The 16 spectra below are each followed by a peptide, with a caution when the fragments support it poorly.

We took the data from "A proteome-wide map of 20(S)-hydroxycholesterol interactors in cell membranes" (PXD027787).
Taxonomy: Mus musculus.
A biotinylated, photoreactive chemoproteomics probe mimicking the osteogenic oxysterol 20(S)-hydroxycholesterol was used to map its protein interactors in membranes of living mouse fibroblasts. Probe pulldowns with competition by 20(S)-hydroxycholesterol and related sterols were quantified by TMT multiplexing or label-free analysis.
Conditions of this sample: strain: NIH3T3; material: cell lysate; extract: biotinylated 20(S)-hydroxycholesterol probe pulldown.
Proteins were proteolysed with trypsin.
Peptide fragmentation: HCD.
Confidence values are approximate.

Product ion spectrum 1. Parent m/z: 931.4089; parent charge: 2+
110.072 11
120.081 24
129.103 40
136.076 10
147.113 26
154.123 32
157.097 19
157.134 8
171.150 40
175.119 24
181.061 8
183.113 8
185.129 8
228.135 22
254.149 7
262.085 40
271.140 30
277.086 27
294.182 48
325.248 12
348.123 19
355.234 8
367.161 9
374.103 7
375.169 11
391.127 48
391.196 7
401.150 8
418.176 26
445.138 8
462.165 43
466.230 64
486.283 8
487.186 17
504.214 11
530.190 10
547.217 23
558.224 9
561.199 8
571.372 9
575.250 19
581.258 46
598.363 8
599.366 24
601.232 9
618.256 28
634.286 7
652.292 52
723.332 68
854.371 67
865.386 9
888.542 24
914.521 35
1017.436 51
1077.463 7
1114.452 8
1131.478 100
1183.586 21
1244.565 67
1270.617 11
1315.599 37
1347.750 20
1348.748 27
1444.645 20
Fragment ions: {"immonium F": 120.08, "a1": 129.10, "immonium Y": 136.08, "y1": 147.11, "b1": 157.10, "AI-CO internal": 157.13, "AI internal": 185.13, "IN internal": 228.14, "NM[Oxidation] internal": 262.09, "b2": 271.14, "M[Oxidation]E internal": 277.09, "y2": 294.18, "M[Oxidation]EA internal": 348.12, "NM[Oxidation]E internal": 391.13, "y3-H2O": 391.20, "b3-NH3": 401.15, "b3": 418.18, "NM[Oxidation]EA internal": 462.17, "y4": 466.23, "b4-NH3": 530.19, "b4": 547.22, "y5": 581.26, "b5-NH3": 601.23, "b5": 618.26, "y6-H2O": 634.29, "y6": 652.29, "y7": 723.33, "y8": 854.37, "y9": 1017.44, "y10-NH3": 1114.45, "y10": 1131.48, "y11": 1244.57, "y12": 1315.60, "y13": 1444.65}
Peptide candidates:
* [Carbamyl]-LNM[Oxidation]EAINYMAADGDFK (0.65)
Observed mass: 1860.803 Da

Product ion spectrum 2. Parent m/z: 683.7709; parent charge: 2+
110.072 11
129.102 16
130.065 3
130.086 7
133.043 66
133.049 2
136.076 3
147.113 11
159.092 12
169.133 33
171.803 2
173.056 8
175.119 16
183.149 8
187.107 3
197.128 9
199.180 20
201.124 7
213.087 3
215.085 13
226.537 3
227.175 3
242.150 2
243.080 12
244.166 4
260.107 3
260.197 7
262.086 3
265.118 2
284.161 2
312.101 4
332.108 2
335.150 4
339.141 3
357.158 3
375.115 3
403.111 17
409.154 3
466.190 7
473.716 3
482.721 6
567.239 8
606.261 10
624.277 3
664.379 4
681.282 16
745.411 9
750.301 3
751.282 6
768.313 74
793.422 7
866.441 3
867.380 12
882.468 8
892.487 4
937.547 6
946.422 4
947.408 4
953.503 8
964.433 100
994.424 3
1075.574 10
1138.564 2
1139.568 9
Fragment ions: {"immonium C(cam)": 133.04, "PV-CO internal": 169.13, "y1": 175.12, "VS internal": 187.11, "PV internal": 197.13, "a2": 215.09, "b2": 243.08, "VC[Carbamidomethyl] internal": 260.11, "PVS internal": 284.16, "y2": 335.15, "VC[Carbamidomethyl]P internal": 357.16, "a3": 375.12, "b3": 403.11, "y3": 466.19, "y8-H2O^2": 473.72, "y8^2": 482.72, "y4": 567.24, "y5": 681.28, "y6-H2O": 750.30, "y6-NH3": 751.28, "y6": 768.31, "y7": 867.38, "y8-H2O": 946.42, "y8-NH3": 947.41, "y8": 964.43}
Peptide candidates:
* C[Pyro-carbamidomethyl]VC[Carbamidomethyl]PVSNTMC[Carbamidomethyl]R (0.75)
Observed mass: 1365.527 Da

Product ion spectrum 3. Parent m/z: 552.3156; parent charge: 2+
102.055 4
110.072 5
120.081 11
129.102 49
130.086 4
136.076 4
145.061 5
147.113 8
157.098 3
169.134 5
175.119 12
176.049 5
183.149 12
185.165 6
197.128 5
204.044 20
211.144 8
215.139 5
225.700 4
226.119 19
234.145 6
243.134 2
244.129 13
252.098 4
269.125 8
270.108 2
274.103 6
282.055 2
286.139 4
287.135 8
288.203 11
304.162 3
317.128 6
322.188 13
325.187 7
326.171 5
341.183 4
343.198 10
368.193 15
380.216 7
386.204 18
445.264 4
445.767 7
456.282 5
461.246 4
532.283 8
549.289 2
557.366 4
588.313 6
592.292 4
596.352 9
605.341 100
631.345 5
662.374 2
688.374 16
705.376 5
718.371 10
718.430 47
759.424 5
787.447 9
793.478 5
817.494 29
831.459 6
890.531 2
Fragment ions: {"immonium Y": 136.08, "y1": 175.12, "IP-CO internal": 183.15, "IP internal": 211.14, "b2-H2O": 269.13, "b2-NH3": 270.11, "b2": 287.14, "b3-H2O": 368.19, "b3": 386.20, "y5-NH3": 588.31, "y5": 605.34, "y6": 718.43, "y7": 817.49}
Peptide candidates:
* [Carbamyl]-DKVIPLYGR (0.80)
Observed mass: 1102.617 Da

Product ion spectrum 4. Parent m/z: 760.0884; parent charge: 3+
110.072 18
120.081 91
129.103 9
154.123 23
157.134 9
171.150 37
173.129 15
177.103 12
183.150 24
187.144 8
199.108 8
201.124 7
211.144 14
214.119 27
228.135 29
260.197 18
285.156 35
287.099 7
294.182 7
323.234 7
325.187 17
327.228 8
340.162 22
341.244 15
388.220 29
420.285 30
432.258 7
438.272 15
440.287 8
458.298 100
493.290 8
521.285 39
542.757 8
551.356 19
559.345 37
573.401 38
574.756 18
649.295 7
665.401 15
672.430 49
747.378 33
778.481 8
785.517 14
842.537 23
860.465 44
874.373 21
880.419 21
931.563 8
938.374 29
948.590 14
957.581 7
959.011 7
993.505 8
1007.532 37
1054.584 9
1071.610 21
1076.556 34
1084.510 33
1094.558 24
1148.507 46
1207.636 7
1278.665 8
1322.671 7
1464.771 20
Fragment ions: {"immonium H": 110.07, "immonium F": 120.08, "y1-H2O": 129.10, "SI-CO internal": 173.13, "TP internal": 199.11, "SI internal": 201.12, "b2": 214.12, "y2": 260.20, "b3": 285.16, "DNG internal": 287.10, "y4-H2O": 440.29, "y4": 458.30, "a5": 493.29, "b5": 521.29, "y5": 559.35, "y6": 672.43, "b7": 747.38, "y7": 785.52, "y8": 842.54, "b8": 860.47, "b9": 1007.53, "y10-NH3": 1054.58, "y10": 1071.61, "b10-H2O": 1076.56, "b10": 1094.56, "b11": 1207.64, "b12": 1322.67}
Peptide candidates:
* [Carbamyl]-GIAVHPELFSIDNGLLTPTLK (0.70)
Observed mass: 2277.243 Da

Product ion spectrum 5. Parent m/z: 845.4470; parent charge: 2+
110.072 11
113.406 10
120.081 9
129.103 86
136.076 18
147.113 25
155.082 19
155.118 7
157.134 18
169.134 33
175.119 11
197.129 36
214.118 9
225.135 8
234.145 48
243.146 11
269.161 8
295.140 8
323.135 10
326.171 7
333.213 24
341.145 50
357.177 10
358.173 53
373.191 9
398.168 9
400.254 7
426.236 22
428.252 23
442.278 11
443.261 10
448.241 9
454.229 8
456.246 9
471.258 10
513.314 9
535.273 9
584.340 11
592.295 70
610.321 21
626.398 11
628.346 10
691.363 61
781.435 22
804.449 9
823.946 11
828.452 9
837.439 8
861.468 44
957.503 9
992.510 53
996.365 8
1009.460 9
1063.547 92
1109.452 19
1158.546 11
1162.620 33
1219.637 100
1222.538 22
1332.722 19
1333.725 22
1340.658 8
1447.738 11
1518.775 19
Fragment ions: {"y1-H2O": 129.10, "y1": 147.11, "b2-H2O": 225.14, "y2": 234.15, "b2": 243.15, "y3": 333.21, "b3-NH3": 341.15, "ADIG internal": 357.18, "b3": 358.17, "AMGI internal": 373.19, "a4": 443.26, "y4": 448.24, "b4-NH3": 454.23, "b4": 471.26, "y5": 535.27, "y6": 592.30, "y13^2": 610.32, "y7": 691.36, "y8": 804.45, "y9": 861.47, "y10": 992.51, "y11": 1063.55, "y12": 1162.62, "y13": 1219.64, "y14": 1332.72, "y14+i": 1333.73, "b14-NH3": 1340.66, "y15": 1447.74, "y16": 1518.78}
Peptide candidates:
* [Carbamyl]-KADIGVAMGIVGSDVSK (0.90)
Explained intensity: 67%; Observed mass: 1688.879 Da

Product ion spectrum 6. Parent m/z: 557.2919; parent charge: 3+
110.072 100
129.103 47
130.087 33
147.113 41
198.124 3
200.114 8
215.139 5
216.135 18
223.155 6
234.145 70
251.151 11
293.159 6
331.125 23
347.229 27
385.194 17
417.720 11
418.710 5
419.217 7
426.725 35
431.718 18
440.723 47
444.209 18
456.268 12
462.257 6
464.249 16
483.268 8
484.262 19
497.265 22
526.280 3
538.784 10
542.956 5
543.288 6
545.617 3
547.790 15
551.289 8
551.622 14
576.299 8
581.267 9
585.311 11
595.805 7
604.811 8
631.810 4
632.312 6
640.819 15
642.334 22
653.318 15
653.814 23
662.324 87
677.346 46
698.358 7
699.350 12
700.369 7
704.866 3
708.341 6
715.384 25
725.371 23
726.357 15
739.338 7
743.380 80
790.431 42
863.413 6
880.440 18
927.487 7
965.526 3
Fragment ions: {"immonium H": 110.07, "y1-H2O": 129.10, "y1-NH3": 130.09, "y1": 147.11, "b1": 200.11, "LT internal": 215.14, "y2-H2O": 216.14, "HL-CO internal": 223.16, "y2": 234.15, "HL internal": 251.15, "b5^2": 293.16, "TND internal": 331.13, "y3": 347.23, "b3": 385.19, "b8-H2O^2": 431.72, "b8^2": 440.72, "LTND internal": 444.21, "a4": 456.27, "y4": 462.26, "y8^2": 464.25, "b4": 484.26, "b9^2": 497.27, "b10-H2O^2": 538.78, "y10^2": 543.29, "b10^2": 547.79, "parent-H2O^3": 551.29, "parent-NH3^3": 551.62, "y5": 576.30, "b5": 585.31, "b11-H2O^2": 595.81, "b11^2": 604.81, "b6": 642.33, "b12-H2O^2": 653.32, "b12-NH3^2": 653.81, "b12^2": 662.32, "y6": 677.35, "a7": 715.38, "b7-H2O": 725.37, "b7-NH3": 726.36, "b7": 743.38, "y7": 790.43, "b8-NH3": 863.41, "b8": 880.44, "y8": 927.49}
Peptide candidates:
* [Carbamyl]-RGQVTGTHLTNDISK (0.65)
Observed mass: 1668.854 Da

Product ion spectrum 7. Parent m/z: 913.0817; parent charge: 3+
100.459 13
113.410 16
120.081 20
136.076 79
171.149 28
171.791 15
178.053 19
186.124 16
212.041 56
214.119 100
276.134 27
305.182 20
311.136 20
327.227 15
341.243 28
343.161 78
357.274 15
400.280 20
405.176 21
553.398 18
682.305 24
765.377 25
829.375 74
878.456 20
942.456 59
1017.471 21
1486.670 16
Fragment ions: {"immonium F": 120.08, "immonium Y": 136.08, "a2": 186.12, "b2": 214.12, "FQ internal": 276.13, "y3": 305.18, "b3": 343.16, "EFQ internal": 405.18, "y6": 682.31, "y7-CH4SO": 765.38, "y7": 829.38, "y8-CH4SO": 878.46, "y8": 942.46, "b9": 1017.47, "y13": 1486.67}
Peptide candidates:
* [Carbamyl]-AVEFQEAQAYADDNSLLFM[Oxidation]ETSAK (0.35)
Observed mass: 2736.223 Da

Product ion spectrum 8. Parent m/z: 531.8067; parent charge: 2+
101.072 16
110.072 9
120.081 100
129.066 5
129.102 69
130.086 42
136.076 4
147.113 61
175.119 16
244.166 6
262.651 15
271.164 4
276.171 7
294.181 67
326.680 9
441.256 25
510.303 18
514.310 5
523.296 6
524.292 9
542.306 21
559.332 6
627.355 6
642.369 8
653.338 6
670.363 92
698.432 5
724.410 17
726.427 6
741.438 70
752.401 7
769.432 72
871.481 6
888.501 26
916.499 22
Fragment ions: {"immonium Q": 101.07, "immonium F": 120.08, "y1-H2O": 129.10, "y1-NH3": 130.09, "y1": 147.11, "b4-H2O^2": 262.65, "y2-H2O": 276.17, "y2": 294.18, "b5-H2O^2": 326.68, "b3": 441.26, "a4": 514.31, "parent-NH3^2": 523.30, "b4-H2O": 524.29, "b4": 542.31, "a5": 642.37, "b5-NH3": 653.34, "b5": 670.36, "a6": 741.44, "b6-NH3": 752.40, "b6": 769.43, "a7": 888.50, "b7": 916.50}
Peptide candidates:
* [Carbamyl]-RLQTQVFK (0.85)
Explained intensity: 87%; Observed mass: 1061.599 Da

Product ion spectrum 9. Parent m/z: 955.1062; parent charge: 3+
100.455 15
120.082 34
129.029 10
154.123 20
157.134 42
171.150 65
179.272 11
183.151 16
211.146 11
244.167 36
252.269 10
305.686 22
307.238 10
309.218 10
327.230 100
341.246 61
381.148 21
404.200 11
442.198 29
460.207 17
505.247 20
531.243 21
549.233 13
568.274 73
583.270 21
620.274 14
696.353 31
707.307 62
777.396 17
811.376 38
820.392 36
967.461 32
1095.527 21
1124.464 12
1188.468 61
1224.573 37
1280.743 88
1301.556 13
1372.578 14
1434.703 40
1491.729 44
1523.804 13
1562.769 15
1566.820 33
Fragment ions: {"immonium F": 120.08, "PL-CO internal": 183.15, "PL internal": 211.15, "y2": 244.17, "y3": 404.20, "y4": 505.25, "b5": 583.27, "y5": 620.27, "b6": 696.35, "y6": 707.31, "b7": 811.38, "y7": 820.39, "y8": 967.46, "y9": 1095.53, "b10-CH4SO": 1124.46, "b10": 1188.47, "y10": 1224.57, "b11": 1301.56, "b12": 1372.58, "y12": 1434.70, "y13": 1491.73, "y14": 1562.77}
Peptide candidates:
* [Carbamyl]-AIHM[Oxidation]ALDC[Carbamidomethyl]C[Carbamidomethyl]GIAGPLEQFISDTC[Carbamidomethyl]PK (0.35)
Observed mass: 2862.297 Da

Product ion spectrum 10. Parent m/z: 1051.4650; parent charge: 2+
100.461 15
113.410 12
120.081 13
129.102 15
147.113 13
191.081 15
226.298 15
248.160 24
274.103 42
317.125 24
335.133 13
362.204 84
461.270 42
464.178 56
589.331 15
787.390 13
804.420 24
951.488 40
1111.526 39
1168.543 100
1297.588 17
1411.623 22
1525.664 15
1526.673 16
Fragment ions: {"immonium F": 120.08, "y1-H2O": 129.10, "y1": 147.11, "b1": 191.08, "y2": 248.16, "SGE internal": 274.10, "b3-H2O": 317.13, "b3": 335.13, "y3": 362.20, "y4": 461.27, "b4": 464.18, "y5": 589.33, "y7-NH3": 787.39, "y7": 804.42, "y8": 951.49, "y9": 1111.53, "y10": 1168.54, "y11": 1297.59, "y12": 1411.62, "y13": 1525.66, "y13+i": 1526.67}
Peptide candidates:
* [Carbamyl]-FSGELNNEGC[Carbamidomethyl]FSQQVNTK (0.85)
Explained intensity: 94%; Observed mass: 2100.915 Da

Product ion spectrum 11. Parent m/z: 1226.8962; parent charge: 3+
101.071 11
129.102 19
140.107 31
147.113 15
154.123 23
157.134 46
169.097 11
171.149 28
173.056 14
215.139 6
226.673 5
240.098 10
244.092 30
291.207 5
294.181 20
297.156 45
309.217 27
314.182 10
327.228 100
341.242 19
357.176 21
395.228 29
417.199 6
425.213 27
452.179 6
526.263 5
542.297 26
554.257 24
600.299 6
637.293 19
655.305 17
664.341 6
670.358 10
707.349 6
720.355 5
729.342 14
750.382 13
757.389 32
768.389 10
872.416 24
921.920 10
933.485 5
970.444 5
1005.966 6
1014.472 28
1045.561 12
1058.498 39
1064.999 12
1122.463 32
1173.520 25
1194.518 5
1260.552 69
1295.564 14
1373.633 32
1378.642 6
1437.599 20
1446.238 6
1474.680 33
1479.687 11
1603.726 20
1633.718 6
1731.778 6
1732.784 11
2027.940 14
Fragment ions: {"immonium Q": 101.07, "y1-H2O": 129.10, "y1": 147.11, "PA internal": 169.10, "b1": 173.06, "LT internal": 215.14, "b2": 244.09, "y2": 294.18, "PAQ internal": 297.16, "b3": 357.18, "y3": 395.23, "SDLT internal": 417.20, "PAQQ internal": 425.21, "y4": 542.30, "PAQQE internal": 554.26, "b5": 600.30, "PAQQET internal": 655.31, "y5": 670.36, "b6": 729.34, "y6": 757.39, "y7": 872.42, "y15-NH3^2": 921.92, "y17-NH3^2": 1005.97, "y17^2": 1014.47, "y8": 1058.50, "y18^2": 1065.00, "b9": 1122.46, "y9": 1173.52, "y10": 1260.55, "y11": 1373.63, "b12": 1437.60, "y12": 1474.68, "y13": 1603.73, "b14-H2O": 1633.72, "y14": 1731.78, "y14+i": 1732.78, "y17": 2027.94}
Peptide candidates:
* [Carbamyl]-EALKDEYDDLSDLTPAQQETLSDWDSQFTFK (0.90)
Explained intensity: 64%; Observed mass: 3677.667 Da

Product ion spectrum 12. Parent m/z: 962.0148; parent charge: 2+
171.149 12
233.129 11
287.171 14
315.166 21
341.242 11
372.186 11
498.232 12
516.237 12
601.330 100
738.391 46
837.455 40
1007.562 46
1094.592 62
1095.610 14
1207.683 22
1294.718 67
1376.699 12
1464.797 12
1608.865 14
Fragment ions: {"a3": 287.17, "b3": 315.17, "b4": 372.19, "b6-H2O": 498.23, "b6": 516.24, "y5": 601.33, "y6": 738.39, "y7": 837.46, "y9": 1007.56, "y10": 1094.59, "y11": 1207.68, "y12": 1294.72, "y14": 1464.80, "y16": 1608.87}
Peptide candidates:
* [Carbamyl]-TGIGSGLSLSGIVHPELSR (0.85)
Explained intensity: 89%; Observed mass: 1922.015 Da

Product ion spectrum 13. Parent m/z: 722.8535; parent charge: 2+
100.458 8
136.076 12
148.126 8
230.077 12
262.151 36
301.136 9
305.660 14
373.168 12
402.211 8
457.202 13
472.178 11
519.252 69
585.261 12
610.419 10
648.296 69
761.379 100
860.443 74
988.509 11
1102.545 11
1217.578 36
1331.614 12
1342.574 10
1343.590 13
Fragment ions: {"b2": 230.08, "b4": 457.20, "b5": 585.26, "y7": 860.44, "y8": 988.51}
Peptide candidates:
* [Carbamyl]-DAQVQNAQC[Carbamidomethyl]VLR (0.35)
Observed mass: 1443.692 Da

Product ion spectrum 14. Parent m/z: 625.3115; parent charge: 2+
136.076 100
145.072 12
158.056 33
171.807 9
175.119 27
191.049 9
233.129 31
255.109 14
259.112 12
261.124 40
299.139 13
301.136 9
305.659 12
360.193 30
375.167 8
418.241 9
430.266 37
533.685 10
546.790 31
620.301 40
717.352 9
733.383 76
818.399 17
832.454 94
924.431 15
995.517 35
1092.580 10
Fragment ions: {"immonium Y": 136.08, "b1": 158.06, "y1": 175.12, "PY-CO internal": 233.13, "b2": 255.11, "PY internal": 261.12, "PYV internal": 360.19, "y3": 418.24, "y9^2": 546.79, "y5": 620.30, "b6": 717.35, "y6": 733.38, "y7": 832.45, "y8": 995.52, "y9": 1092.58}
Peptide candidates:
* [Carbamyl]-NPYVLSDKDR (0.85)
Explained intensity: 78%; Observed mass: 1248.608 Da

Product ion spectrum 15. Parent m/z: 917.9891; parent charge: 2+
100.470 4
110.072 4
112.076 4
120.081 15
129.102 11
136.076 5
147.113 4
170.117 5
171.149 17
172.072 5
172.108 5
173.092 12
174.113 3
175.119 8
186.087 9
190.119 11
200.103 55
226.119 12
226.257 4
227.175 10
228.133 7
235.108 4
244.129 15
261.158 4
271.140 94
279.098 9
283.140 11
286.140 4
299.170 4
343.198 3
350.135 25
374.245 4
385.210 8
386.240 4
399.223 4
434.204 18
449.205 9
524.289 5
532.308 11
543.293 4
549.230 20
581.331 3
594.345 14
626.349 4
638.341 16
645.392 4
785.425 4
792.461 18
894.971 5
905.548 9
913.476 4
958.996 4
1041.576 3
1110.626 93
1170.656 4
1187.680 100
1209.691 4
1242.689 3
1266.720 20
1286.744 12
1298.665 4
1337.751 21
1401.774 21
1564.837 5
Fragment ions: {"immonium F": 120.08, "y1-H2O": 129.10, "immonium Y": 136.08, "y1": 147.11, "a2": 172.11, "NA internal": 186.09, "b2": 200.10, "AY internal": 235.11, "IF internal": 261.16, "b3": 271.14, "YD internal": 279.10, "PNA internal": 283.14, "NAI internal": 299.17, "AYD internal": 350.14, "IFL internal": 374.25, "y3-NH3": 386.24, "b4": 434.20, "VAYD internal": 449.21, "y4": 532.31, "PNAIF internal": 543.29, "b5": 549.23, "y10^2": 594.35, "y5": 645.39, "y6": 792.46, "y7": 905.55, "y10-NH3": 1170.66, "y10": 1187.68, "y11": 1286.74, "y12": 1401.77, "y13": 1564.84}
Peptide candidates:
* [Carbamyl]-GVAYDVPNAIFLEQKK (0.90)
Explained intensity: 60%; Observed mass: 1833.964 Da

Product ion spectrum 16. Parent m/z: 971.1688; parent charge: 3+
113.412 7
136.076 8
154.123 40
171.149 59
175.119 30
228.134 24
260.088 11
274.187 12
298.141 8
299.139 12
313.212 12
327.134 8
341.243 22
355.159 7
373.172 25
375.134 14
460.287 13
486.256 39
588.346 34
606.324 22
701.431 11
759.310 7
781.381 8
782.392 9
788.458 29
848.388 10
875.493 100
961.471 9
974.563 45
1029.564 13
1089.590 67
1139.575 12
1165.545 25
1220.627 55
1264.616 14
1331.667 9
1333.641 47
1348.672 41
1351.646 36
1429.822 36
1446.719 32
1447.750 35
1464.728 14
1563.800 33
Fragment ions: none made
Peptide candidates: unassigned
Observed mass: 2910.485 Da